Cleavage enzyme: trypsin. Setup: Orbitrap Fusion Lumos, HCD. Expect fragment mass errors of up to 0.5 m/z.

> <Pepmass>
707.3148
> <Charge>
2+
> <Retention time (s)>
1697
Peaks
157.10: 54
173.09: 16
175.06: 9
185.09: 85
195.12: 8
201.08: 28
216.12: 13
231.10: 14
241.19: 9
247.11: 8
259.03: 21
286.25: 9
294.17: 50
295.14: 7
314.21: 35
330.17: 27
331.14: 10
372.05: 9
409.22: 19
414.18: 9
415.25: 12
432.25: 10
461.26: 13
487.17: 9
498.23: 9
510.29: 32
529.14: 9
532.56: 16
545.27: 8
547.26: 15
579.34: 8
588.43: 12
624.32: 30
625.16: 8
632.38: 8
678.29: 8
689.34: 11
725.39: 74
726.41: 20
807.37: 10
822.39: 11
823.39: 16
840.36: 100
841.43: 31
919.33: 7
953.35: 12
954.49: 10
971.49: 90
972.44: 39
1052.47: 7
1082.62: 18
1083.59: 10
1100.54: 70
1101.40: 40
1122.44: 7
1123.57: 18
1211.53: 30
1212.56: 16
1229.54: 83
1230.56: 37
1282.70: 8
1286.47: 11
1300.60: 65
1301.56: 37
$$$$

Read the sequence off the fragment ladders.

Precursor m/z 707.3148 at 2+ works out to 1412.615 Da neutral mass.

Here is the y series, read from the C-terminus and starting from water plus a proton (19.018):
y2 294.17: +275.15 = tentatively F + K/Q, or K/Q + M(+15.99), order unknown
y3 409.22: +115.05 = D
y4 510.29: +101.07 = T
y5 624.32: +114.03 = N
y6 725.39: +101.07 = T
y7 840.36: +114.97 = D
y8 971.49: +131.13 = M
y9 1100.54: +129.05 = E
y10 1229.54: +129.00 = E
y11 1300.60: +71.06 = A
From the last y ion to the intact peptide (MH+): 113.02 = L/I

b ladder, read from the N-terminal end, beginning with a proton (1.007):
b2 185.09: +184.08 = tentatively A + L/I, or P + S, order unknown
b3 314.21: +129.12 = E
b 689.34: +375.13 = a gap (residues unknown)

These singly charged ions give only part of the sequence: LAEEMDTNTD(275.15 Da). L = Leu or Ile.

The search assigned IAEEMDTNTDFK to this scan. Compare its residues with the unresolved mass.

- FK: calculated 275.163, observed 275.15
The whole peptide comes to 1412.613 Da, against 1412.615 measured.

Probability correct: 99%
Annotated peaks:
- y7, 840.36
- y8, 971.49
- b2, 185.09
- y10, 1229.54
- y6, 725.39
- y9, 1100.54
- y11, 1300.60
- a2, 157.10
- y2, 294.17
- y9 13C, 1101.40
- y8 13C, 972.44
- y11 13C, 1301.56
- y10 13C, 1230.56
- b3, 314.21
- y4, 510.29
- y7 13C, 841.43
- y5, 624.32
- y10-18, 1211.53
- y6 13C, 726.41
- y3, 409.22
- y10-18 13C, 1212.56
- y7-17, 823.39
- a4, 415.25
- b6, 689.34
- y7-18, 822.39
- a3, 286.25
- y5 13C, 625.16